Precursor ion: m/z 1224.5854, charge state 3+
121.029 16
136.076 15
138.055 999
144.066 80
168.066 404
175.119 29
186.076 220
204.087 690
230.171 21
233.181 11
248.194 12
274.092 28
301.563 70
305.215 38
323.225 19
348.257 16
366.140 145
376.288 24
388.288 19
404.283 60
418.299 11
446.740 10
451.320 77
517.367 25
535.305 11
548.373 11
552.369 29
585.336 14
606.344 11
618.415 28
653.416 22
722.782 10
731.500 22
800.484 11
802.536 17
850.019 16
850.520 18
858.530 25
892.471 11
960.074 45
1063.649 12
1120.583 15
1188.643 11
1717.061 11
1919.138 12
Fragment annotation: y(1) 451.320, y(2) 552.369, y(3) 653.416, y(4) 800.484, b(1) 404.283, b(2) 517.367, b(3) 618.415, b(4) 731.500, b(5) 802.536, b(7) 1063.649, a(1) 376.288, HexNAc fragment oxonium 138.055, HexNAc fragment oxonium 144.066, HexNAc-2H2O oxonium 168.066, HexNAc-H2O oxonium 186.076, HexNAc oxonium 204.087, NeuAc-H2O oxonium 274.092, HexHexNAc oxonium 366.140, Y0²⁺ 858.530, Y1²⁺ 960.074, Y1 1919.138, cleaved tag 305.215
Best candidate: [TMTpro]-VLTLANFTTK[TMTpro] carrying about 1955 Da of N-glycan of unsettled composition, taking the precursor as the M+1 isotope peak - 0.90

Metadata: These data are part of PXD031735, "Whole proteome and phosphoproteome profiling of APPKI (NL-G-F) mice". This one is from Mus musculus. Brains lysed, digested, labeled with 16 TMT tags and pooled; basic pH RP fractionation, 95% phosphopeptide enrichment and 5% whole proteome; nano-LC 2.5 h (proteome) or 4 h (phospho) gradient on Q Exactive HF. The sample: material: brain. The protease here was trypsin. Setup: Q Exactive HF, HCD.